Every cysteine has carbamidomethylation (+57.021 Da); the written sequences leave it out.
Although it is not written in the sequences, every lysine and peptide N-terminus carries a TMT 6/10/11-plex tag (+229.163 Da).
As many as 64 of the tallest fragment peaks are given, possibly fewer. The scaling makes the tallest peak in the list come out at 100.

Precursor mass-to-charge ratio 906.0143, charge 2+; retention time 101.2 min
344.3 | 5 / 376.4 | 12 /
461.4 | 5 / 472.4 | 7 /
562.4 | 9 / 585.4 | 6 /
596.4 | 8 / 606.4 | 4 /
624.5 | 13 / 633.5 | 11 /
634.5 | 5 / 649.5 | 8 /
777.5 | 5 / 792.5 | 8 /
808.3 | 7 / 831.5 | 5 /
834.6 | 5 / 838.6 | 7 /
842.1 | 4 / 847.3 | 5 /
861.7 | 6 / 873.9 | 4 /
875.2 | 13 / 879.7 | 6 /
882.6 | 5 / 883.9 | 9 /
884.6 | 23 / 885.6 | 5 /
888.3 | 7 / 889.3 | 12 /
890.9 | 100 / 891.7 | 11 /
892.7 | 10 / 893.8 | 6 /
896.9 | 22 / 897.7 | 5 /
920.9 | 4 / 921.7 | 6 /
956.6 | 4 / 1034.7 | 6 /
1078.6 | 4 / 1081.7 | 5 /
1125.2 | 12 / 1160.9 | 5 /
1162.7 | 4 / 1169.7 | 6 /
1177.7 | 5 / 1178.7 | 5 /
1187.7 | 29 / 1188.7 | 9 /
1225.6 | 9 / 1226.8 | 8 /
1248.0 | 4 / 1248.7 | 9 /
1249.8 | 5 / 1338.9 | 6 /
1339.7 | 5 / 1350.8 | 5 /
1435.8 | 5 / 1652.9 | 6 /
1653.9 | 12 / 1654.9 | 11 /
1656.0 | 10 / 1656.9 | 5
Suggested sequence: GSSYPSLLQCLK (0.99)
PTMs: only the fixed ones
Monoisotopic mass: 1810.0065 Da
Error: +4.2 ppm
Backbone bonds with an ion: 6 of 11
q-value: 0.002
Source protein: Trypsin (P00761)
Residues: 136-147
Protein's organism: Sus scrofa
Observed mass: 1810.014 Da
Cleavage: one end was not made by the enzyme
Identified fragments:
- 890.9: y_5
- 1187.7: y_8
- 896.9: precursor-18^2
- 624.5: b_4
- 376.4: y_1
- 1188.7: y_8+i
- 596.4: a_4
- 649.5: y_3
- 472.4: y_2-17
- 1034.7: b_8
- 1169.7: y_8-18
- 921.7: b_7
- 777.5: y_4
- 461.4: b_3
- 1435.8: b_11
- 1350.8: y_9
- 606.4: b_4-18
- 1162.7: b_9

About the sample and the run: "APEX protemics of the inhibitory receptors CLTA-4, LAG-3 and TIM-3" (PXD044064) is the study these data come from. The sample was prepared from Mus musculus. Sample conditions: strain: CL4 TCR transgenic BALB/c; material: CD8+ cytotoxic T cells; medium: IL-2 medium; extract: streptavidin pull-down of APEX2 biotinylated proteins. Proteolytic enzyme: trypsin. Instrument and fragmentation method: Orbitrap Fusion, CID. Fragment masses are of low resolution, good to about 0.5 m/z.